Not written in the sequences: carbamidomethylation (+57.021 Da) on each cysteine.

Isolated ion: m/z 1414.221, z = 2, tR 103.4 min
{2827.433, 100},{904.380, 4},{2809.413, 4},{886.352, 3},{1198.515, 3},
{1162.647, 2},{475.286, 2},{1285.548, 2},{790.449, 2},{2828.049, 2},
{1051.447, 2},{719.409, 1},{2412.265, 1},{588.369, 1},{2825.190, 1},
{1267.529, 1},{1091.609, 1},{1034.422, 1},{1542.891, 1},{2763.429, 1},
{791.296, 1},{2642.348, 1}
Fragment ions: 475.286 y5 | 588.369 y6 | 719.409 y7 | 790.449 y8 | 791.296 b7 | 904.380 b8 | 1034.422 b9-NH3 | 1051.447 b9 | 1091.609 y11 | 1162.647 y12 | 1198.515 b10 | 1267.529 b11-H2O | 1285.548 b11 | 1542.891 y16 | 2412.265 y23 | 2642.348 y25 | 2827.433 parent
Leading candidate: ANTENM[+15.9949]NIFFSPLGIATSLAMLSLGAK
Probability correct: 0.99
Not ruled out: none
Share of listed intensity explained: 92%
Bond coverage: 13 of 26

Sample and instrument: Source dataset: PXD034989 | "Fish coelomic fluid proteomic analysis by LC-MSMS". Digested with trypsin. MS used: timsTOF Pro.